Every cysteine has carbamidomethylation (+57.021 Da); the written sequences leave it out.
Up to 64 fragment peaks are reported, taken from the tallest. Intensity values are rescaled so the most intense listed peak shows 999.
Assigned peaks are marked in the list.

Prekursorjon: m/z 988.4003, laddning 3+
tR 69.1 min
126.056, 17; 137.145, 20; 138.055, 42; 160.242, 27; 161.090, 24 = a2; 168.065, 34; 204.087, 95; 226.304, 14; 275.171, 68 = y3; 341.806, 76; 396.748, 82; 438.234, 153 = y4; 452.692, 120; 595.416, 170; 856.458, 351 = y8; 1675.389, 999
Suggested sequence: STEYFDDEEGEELCNCEFSLAYGAK
Assignment confidence: 60%
Observed mass: 2962.179 Da

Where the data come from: The sample was obtained from Chlamydomonas reinhardtii. Proteins were digested with trypsin. Which instrument? Q Exactive HF.